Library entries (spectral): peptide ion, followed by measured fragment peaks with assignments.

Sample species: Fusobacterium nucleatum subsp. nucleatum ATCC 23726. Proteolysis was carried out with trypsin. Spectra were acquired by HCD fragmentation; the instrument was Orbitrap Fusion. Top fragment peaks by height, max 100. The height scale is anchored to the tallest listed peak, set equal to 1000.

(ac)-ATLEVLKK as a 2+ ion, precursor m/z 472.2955
102.0543=72 Imm-E
110.0708=117
116.0712=37
120.0800=187
127.0856=41
129.0651=72
129.1015=1000 y1-H2O
130.0854=249 y1-NH3
136.0750=99
141.1015=116
142.0855=48
143.1170=42
145.0962=72
147.1121=476 y1
153.0659=39
169.0966=438
169.1314=65
171.0767=43
171.1131=62
173.0913=90
173.4287=71
175.1190=53
179.0811=166
183.1119=35
185.1642=36
186.0870=51
187.1070=492 a2
187.1441=354
197.0913=592 b2-H2O
197.1290=294
200.1385=47
201.1228=57
215.1017=333 b2
215.1403=310
216.1012=68
216.1395=43
223.1533=63
225.1239=47
226.1178=66
229.1180=133
242.1864=348
243.1345=362
246.1812=160
251.1494=58
257.1977=97 y2-H2O
268.1663=55
270.1815=79
275.2078=455 y2
282.1798=69
292.1653=51
299.2072=99
310.1763=148 b3-H2O
323.1363=38
324.1905=36 LEV-H2O internal
328.1852=36 b3
341.2567=65 VLK internal
342.2032=519 LEV internal
344.1847=155 TLE internal
354.1701=62
365.2476=61 y6++
374.2383=48
388.2934=293 y3
394.1707=37
402.2728=153
412.2902=79
414.2276=51
415.7719=49 y7++
425.2354=36
427.2927=56
439.2176=55 b4-H2O
443.2516=107 TLEV internal
455.2872=107 LEVL internal
457.2318=190 b4
463.2852=59 precursor-H2O++
464.2574=36
470.2967=44 EVLK internal
487.3591=334 y4
488.3557=111
511.3623=80
515.3576=90
556.3148=66
557.2821=45
561.2767=68
598.3962=123 y5-H2O
599.3874=44
614.4117=44
616.4036=558 y5
622.3901=45
635.3418=69
640.4007=115
641.3917=53
660.3544=34
729.4891=745 y6
743.4661=64
753.4830=63
757.4013=97
763.3835=39
781.3842=86
830.5372=257 y7
840.5311=36
Posterior probability: 85%